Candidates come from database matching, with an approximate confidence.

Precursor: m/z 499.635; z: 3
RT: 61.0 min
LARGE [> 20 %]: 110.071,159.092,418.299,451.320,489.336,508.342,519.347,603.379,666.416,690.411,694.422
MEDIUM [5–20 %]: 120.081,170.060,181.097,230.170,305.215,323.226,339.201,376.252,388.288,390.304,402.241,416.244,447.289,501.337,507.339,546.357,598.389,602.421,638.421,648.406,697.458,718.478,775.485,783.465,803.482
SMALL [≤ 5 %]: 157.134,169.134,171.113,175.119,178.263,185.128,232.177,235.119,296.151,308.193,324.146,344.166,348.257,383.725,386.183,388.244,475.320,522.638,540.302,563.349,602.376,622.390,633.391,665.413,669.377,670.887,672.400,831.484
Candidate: [TMTpro]-ITFHWGK[TMTpro] (very high)
PTMs: a TMTpro tag on the N-terminus and a TMTpro tag on K7 | Formula: C60[13C]14H111N13[15N]4O15 | Calculated monoisotopic mass: 1495.8797 Da | Share of listed intensity explained: 68% | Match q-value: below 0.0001 | From protein: Receptor-type tyrosine-protein phosphatase zeta (Ptprz1, B9EKR1) | Protein's organism: Mus musculus | Observed mass: 1495.883 Da | Order not shown by the fragments: none
Explained peaks:
110.071: imm. H
120.081: imm. F
159.092: imm. W
296.151: int(HW-CO)
305.215: tag ion
324.146: int(HW)
339.201: y(3)-NH3^2
386.183: int(TFH)
390.304: a(1)
402.241: b(4)^2
416.244: y(4)^2
418.299: b(1)
451.320: y(1)
501.337: b(2)-H2O
508.342: y(2)
519.347: b(2)
540.302: y(6)^2
638.421: a(3)
648.406: b(3)-H2O
666.416: b(3)
694.422: y(3)
803.482: b(4)
831.484: y(4)

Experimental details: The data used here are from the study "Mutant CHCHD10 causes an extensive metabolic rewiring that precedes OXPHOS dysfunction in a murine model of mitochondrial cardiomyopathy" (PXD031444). The sample is from Mus musculus. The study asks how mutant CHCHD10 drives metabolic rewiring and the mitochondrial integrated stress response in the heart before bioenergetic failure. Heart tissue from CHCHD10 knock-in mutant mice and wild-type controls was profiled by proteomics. Conditions of this sample: material: heart. enzyme=trypsin. The peptide ions were fragmented by HCD; the mass spectrometer was Orbitrap Fusion Lumos.